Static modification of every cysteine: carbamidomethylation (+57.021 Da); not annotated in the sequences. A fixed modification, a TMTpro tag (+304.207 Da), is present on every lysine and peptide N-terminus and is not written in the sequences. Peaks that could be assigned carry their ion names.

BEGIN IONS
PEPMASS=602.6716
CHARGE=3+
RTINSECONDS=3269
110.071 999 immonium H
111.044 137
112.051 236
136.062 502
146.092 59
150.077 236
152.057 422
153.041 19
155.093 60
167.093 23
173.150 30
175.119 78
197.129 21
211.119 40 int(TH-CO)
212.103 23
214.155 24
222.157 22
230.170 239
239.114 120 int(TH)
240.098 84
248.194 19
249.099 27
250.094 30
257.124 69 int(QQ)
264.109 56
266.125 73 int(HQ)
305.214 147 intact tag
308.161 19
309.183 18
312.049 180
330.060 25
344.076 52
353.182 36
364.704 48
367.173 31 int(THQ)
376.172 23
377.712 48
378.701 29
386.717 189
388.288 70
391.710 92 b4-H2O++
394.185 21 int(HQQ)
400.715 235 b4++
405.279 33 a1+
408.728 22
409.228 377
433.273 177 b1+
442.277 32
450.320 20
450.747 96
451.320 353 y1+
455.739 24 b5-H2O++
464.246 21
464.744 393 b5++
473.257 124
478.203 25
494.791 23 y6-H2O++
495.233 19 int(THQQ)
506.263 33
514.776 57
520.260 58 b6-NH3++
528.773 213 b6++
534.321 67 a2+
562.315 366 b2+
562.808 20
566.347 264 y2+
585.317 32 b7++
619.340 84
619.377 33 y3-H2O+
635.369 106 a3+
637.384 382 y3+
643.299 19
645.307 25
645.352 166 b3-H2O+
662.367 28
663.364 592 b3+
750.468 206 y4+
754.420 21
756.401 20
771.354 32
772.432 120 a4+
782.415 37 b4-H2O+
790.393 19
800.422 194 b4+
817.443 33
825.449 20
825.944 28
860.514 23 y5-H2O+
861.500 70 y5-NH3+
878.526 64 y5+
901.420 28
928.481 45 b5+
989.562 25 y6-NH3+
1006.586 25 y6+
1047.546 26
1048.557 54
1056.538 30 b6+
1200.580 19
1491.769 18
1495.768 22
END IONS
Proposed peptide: QETHQQLADK
Certainty: 99%
Not ruled out: none found
Mods: only the fixed ones
Chemical formula: C65[13C]14H130N18[15N]4O25
Theoretical neutral mass: 1804.9929 Da
Precursor mass error: +0.1 ppm
Bonds covered: 9 of 9
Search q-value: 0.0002
From protein: Small ribosomal subunit protein uS5m (MRPS5, P82675)
Position in protein: 356-365
Species: Homo sapiens
Order not shown by the fragments: none

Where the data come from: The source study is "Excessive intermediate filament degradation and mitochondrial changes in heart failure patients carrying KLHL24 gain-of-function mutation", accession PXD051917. Sample origin: Homo sapiens. Digestion of the proteins employed trypsin. Fragmentation: HCD; instrument: Orbitrap Exploris 480.